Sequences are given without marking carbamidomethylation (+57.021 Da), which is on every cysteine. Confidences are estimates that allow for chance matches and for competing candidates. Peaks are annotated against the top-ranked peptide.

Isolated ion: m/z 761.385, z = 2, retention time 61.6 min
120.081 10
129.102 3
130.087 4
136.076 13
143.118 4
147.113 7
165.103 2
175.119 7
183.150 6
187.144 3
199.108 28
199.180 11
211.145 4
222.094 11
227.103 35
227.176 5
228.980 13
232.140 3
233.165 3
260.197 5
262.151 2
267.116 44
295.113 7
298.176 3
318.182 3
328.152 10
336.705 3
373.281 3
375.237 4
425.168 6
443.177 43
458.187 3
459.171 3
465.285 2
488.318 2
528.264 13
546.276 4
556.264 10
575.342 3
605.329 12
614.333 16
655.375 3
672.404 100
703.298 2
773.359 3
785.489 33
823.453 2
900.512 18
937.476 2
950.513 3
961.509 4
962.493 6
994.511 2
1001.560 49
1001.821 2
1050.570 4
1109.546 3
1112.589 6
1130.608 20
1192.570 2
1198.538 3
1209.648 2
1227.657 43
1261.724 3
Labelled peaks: 136.08 [Y immonium], 175.12 [y1], 183.15 [int(IP-CO)], 199.11 [int(PE-CO)], 199.18 [int(IL-CO)], 211.15 [int(IP)], 227.10 [int(PE)], 227.18 [int(IL)], 262.15 [y2], 267.12 [a2], 295.11 [b2], 298.18 [int(IPS)], 328.15 [int(PET)], 336.71 [y6^2], 375.24 [y3], 443.18 [int(PETD)], 488.32 [y4], 556.26 [int(PETDI)], 575.34 [y5], 605.33 [y11-H2O^2], 614.33 [y11^2], 655.38 [y6-NH3], 672.40 [y6], 785.49 [y7], 900.51 [y8], 1001.56 [y9], 1112.59 [y10-H2O], 1130.61 [y10], 1209.65 [y11-H2O], 1227.66 [y11]
Peptide matches:
#1 MYPETDIPSILSR, very strong
Molecular formula: C67H108N16O22S
Bonds covered: 11 of 12
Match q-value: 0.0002
Precursor neutral mass: 1520.755 Da
Order taken from the database: M1-Y2

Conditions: Sample details: organism: Metallosphaera javensis; material: whole cells; treatment: none (host monoculture). The protein sample was treated with trypsin for digestion. Fragmentation was carried out by HCD, with Orbitrap Exploris 480 as the instrument.